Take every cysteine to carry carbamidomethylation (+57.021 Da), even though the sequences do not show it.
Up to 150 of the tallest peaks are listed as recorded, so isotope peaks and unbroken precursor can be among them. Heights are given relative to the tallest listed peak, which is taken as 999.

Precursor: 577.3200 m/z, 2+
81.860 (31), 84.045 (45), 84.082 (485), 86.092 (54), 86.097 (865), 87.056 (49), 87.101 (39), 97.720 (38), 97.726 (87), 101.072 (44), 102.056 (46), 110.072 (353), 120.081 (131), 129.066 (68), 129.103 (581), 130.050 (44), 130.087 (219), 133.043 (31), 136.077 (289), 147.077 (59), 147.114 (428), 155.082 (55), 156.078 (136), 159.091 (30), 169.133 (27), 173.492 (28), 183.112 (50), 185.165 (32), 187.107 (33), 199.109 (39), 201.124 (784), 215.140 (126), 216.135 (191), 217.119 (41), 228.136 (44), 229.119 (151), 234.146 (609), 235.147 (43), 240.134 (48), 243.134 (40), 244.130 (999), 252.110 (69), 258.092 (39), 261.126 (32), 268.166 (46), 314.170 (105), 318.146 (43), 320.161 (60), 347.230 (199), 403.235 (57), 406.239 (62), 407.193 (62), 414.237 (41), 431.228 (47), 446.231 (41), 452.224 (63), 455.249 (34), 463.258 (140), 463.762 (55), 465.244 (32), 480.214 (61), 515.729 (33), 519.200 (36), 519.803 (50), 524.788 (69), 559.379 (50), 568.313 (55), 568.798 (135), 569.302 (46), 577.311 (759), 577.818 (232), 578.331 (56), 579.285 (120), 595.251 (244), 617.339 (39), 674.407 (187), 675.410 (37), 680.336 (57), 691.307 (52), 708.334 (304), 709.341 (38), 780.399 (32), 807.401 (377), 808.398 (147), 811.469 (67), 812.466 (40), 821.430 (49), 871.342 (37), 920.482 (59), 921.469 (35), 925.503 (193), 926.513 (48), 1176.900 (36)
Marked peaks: 84.08 -> immonium K-NH3; 86.10 -> immonium L/I; 87.06 -> immonium N; 87.10 -> immonium L/I isotope; 110.07 -> immonium H; 129.10 -> y_1-H2O; 130.09 -> y_1-NH3; 147.11 -> y_1; 201.12 -> a_2; 216.14 -> y_2-H2O; 217.12 -> y_2-NH3; 228.14 -> internal IN; 229.12 -> b_2; 234.15 -> y_2; 235.15 -> y_2 isotope; 252.11 -> internal NH; 347.23 -> y_3; 406.24 -> y_7^2+; 452.22 -> b_8-NH3^2+; 463.26 -> y_8^2+; 463.76 -> y_8^2+ isotope; 465.24 -> internal HDLV; 480.21 -> b_4; 519.80 -> y_9^2+; 559.38 -> y_5; 568.31 -> p-H2O^2+; 568.80 -> p-NH3^2+; 569.30 -> p-NH3^2+ isotope; 595.25 -> b_5; 674.41 -> y_6; 675.41 -> y_6 isotope; 680.34 -> a_6; 691.31 -> b_6-NH3; 708.33 -> b_6; 709.34 -> b_6 isotope; 807.40 -> b_7; 808.40 -> b_7 isotope; 811.47 -> y_7; 812.47 -> y_7 isotope; 920.48 -> b_8; 925.50 -> y_8; 926.51 -> y_8 isotope
Peptide: DINHDLVLSK [99%]
Monoisotopic mass: 1152.6139 Da
Error: +10.0 ppm
Matched intensity: 62%
Cleavages seen: 9 of 9
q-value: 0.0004
From protein: Dolichyl-diphosphooligosaccharide--protein glycosyltransferase subunit 1 (NEMVEDRAFT_v1g241029, A7RVR9)
Order taken from the database: none

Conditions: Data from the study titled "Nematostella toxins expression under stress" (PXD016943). The sample was sourced from Nematostella vectensis. Experimental condition: material: whole polyps (3 females pooled); strain: North Carolina population; treatment: control (20 °C, normal conditions). For digestion, trypsin was used. Tandem mass spectra were obtained on Q Exactive by means of HCD fragmentation.